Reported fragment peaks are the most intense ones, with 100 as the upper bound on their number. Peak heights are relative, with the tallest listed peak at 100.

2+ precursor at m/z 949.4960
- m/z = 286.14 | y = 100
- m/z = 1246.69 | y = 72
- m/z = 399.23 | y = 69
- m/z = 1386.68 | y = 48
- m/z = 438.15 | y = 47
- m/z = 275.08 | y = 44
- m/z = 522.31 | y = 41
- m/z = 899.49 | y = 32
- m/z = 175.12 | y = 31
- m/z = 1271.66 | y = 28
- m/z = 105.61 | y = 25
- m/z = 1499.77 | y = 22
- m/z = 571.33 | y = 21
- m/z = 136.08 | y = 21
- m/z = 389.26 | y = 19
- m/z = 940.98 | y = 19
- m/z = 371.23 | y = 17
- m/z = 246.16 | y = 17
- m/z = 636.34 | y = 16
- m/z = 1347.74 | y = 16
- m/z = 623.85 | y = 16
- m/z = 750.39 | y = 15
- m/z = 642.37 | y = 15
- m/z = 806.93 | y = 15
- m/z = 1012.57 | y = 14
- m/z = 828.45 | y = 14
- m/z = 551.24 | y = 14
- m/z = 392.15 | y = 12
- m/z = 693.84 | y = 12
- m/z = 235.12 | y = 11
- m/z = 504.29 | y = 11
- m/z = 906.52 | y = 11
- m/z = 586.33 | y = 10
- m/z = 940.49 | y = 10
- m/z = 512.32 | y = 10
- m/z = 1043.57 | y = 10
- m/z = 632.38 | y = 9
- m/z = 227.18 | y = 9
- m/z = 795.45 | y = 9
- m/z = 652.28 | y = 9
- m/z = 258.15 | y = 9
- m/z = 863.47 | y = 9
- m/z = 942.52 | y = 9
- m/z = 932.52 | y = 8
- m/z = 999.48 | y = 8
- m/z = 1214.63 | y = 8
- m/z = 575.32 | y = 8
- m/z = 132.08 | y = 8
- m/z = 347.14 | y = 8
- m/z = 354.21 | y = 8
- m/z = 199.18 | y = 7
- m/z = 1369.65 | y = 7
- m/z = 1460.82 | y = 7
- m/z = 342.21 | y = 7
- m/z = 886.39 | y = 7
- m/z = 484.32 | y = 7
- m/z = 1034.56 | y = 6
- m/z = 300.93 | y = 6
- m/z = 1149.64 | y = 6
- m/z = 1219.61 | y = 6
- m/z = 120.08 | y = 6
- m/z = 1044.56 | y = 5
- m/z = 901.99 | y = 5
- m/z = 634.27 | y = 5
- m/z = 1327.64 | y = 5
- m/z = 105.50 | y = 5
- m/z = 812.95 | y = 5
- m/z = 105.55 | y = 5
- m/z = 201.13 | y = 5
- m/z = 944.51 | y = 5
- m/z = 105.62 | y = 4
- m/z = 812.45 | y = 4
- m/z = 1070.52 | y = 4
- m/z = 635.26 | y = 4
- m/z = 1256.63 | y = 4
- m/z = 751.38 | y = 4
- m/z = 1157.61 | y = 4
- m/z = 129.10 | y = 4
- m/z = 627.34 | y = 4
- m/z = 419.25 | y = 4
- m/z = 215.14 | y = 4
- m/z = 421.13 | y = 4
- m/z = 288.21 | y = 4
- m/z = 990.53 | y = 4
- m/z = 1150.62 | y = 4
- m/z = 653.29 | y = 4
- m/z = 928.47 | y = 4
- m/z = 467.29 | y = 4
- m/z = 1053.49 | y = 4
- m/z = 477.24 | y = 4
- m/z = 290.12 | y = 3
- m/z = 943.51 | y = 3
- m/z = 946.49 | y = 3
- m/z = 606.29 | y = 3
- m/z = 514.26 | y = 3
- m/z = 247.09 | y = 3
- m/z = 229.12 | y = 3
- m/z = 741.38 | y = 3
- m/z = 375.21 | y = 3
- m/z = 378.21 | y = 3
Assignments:
immonium Y	136.08
y_1	175.12
y_2	246.16
a_2	247.09
b_2	275.08
y_3	375.21
int YLT	378.21
int PHIA	419.25
b_3-NH3	421.13
b_3	438.15
b_4	551.24
y_5	571.33
y_10++	575.32
y_11++	623.85
b_5-H2O	634.27
b_5-NH3	635.26
y_6	642.37
b_5	652.28
y_14++	812.45
y_14++ 13C	812.95
y_7	828.45
b_7	886.39
y_8	899.49
precursor-H2O++	940.49
precursor-NH3++	940.98
b_8	999.48
y_9	1012.57
b_9-NH3	1053.49
b_9	1070.52
y_10	1149.64
y_11	1246.69
b_11	1327.64
y_12	1347.74
y_13	1460.82
Peptide matches:
1. NC[Carbamidomethyl]YLTPHIAWAPVEAR - 0.90
Molecular formula: C86H128N24O23S
Calculated mass: 1896.9305 Da
Error: +24.7 ppm
Matched intensity: 40%
Cleavages seen: 13 of 15
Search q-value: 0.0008
Measured neutral mass: 1896.977 Da

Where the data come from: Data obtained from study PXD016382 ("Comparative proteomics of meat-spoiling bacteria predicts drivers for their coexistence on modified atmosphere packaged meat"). Sample conditions: material: bacterial cells; medium: meat simulation medium; time: exponential growth phase. Digested with trypsin. Fragment spectra were generated by HCD and measured on Q Exactive HF-X.